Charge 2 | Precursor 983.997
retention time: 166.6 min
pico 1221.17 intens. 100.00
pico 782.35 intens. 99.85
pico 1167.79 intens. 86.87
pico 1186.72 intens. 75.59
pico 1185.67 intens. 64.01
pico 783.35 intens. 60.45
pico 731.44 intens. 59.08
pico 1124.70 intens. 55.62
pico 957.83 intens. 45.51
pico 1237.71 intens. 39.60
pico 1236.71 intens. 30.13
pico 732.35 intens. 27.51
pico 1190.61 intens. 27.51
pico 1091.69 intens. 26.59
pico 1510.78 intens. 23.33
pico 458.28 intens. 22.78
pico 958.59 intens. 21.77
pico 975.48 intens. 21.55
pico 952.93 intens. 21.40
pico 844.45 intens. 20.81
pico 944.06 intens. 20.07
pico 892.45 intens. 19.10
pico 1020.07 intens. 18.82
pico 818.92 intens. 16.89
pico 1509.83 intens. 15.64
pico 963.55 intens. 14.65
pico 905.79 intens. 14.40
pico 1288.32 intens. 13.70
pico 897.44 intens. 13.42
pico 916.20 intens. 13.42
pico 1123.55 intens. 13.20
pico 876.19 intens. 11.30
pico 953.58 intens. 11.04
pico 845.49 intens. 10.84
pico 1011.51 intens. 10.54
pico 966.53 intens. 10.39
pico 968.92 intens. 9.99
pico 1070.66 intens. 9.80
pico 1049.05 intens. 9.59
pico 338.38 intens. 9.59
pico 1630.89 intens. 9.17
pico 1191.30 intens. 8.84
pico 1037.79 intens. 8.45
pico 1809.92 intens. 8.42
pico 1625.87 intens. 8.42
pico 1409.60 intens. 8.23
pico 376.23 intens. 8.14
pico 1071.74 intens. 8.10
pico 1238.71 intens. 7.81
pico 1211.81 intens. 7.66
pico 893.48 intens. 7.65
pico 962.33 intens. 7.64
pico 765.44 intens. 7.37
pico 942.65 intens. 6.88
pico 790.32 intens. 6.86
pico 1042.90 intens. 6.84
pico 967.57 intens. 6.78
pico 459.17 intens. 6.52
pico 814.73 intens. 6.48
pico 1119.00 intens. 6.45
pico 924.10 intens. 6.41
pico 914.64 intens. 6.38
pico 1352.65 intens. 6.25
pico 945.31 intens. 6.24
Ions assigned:
338.38	y_2 +YR
782.35	y_7
897.44	y_8 +D
1123.55	y_10 +II
1236.71	y_11 +I
1509.83	y_14 +TGD
458.28	b_2 +(tmt)-LD
731.44	b_5 +TGD
844.45	b_6 +I
1070.66	b_8 +II
1185.67	b_9 +D
765.44	y_7-NH3
459.17	b_2 13C
732.35	b_5 13C
783.35	y_7 13C
845.49	b_6 13C
1071.74	b_8 13C
Suggested sequence: (tmt)-LDTGDIIIDGGNSEYR
Chance of being right: 90%
Modifications: a TMT 6/10/11-plex tag on the N-terminus | Theoretical neutral mass: 1965.9846 Da | Intensity explained: 35% | Cleavages seen: 6 of 15 | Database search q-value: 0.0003 | Precursor neutral mass: 1965.979 Da | Peptide ends: one end was not made by the enzyme

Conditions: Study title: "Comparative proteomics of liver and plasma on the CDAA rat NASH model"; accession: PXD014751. Taxonomy: Rattus norvegicus. Conditions of this sample: strain: Han Wistar (RjHan:WI); time: 12 weeks on diet; diet: CDAA and CSAA animals mixed in one TMT plex. Cleavage enzyme: trypsin. MS/MS on Orbitrap Fusion Lumos, fragmentation by CID. Expect fragment mass errors of up to 0.5 m/z.